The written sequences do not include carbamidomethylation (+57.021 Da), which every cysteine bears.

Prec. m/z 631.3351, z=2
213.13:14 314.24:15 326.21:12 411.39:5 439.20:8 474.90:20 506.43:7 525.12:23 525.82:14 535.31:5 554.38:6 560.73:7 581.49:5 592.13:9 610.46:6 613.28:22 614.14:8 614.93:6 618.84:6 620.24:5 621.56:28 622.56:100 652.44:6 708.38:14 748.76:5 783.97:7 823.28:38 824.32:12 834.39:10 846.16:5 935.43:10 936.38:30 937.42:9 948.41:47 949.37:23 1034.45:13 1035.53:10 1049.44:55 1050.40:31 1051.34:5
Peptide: VILLDSDGSQSK
Probability correct: 0.99
Formula: C53H92N14O21; Matched intensity: 54%; Bonds covered: 4 of 11; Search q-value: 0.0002; Organism: Ceratopteris richardii
Identified fragments: {"b2": 213.13, "b3": 326.21, "a4": 411.39, "b4": 439.20, "y10++": 525.12, "b5": 554.38, "precursor-H2O++": 622.56, "y7": 708.38, "y8": 823.28, "y8 isotope": 824.32, "y9": 936.38, "y9 isotope": 937.42, "y10": 1049.44, "y10 isotope": 1050.40}

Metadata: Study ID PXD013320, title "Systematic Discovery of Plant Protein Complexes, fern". Sample species: Ceratopteris richardii. The sample: run type: fraction series; material: frond extract; extract: native extract, size exclusion chromatography. Cleaved with trypsin. Spectra were acquired on Orbitrap Fusion. MS2 resolution: low (0.5 m/z tolerance).